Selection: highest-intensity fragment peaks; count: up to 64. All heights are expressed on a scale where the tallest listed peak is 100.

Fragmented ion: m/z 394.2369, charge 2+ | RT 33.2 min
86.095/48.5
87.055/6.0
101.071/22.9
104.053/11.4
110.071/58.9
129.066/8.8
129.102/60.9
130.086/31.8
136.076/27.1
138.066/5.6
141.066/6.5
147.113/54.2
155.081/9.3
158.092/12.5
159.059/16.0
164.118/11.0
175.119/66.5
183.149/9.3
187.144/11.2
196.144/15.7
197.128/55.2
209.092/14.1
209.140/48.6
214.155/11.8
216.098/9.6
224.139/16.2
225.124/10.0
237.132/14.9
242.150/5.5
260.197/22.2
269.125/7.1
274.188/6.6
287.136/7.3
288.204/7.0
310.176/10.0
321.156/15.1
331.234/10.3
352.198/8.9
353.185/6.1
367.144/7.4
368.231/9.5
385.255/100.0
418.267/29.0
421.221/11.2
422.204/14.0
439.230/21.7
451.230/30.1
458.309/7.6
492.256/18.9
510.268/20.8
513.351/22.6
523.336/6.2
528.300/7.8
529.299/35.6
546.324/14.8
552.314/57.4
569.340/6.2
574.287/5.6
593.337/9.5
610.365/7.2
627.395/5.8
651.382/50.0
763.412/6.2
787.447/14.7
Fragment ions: imm(L/I) at 86.095; a1+ at 101.071; y1-H2O+ at 129.102; y1-NH3+ at 130.086; y1+ at 147.113; a2+ at 214.155; b2-H2O+ at 224.139; b2-NH3+ at 225.124; b2+ at 242.150; y2+ at 260.197; int. QSA-H2O at 269.125; int. QSA at 287.136; y3+ at 331.234; b3-H2O+ at 352.198; b3-NH3+ at 353.185; y4+ at 418.267; b4-H2O+ at 439.230; b5-H2O+ at 510.268; y5-NH3+ at 529.299; y5+ at 546.324
Peptide call: QLQSALK (firm)
Molecular formula: C34H62N10O11 | Calculated monoisotopic mass: 786.4600 Da | Bonds covered: 5 of 6

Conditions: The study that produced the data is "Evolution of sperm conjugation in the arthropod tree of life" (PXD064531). The sample: organism: Cuerna striata; material: spermatostyles (pooled from several males); extract: SDS-PAGE gel slice, in-gel tryptic digest; fraction: gel slice 2. Digestion: trypsin. What were the spectra measured on? Orbitrap Fusion Lumos.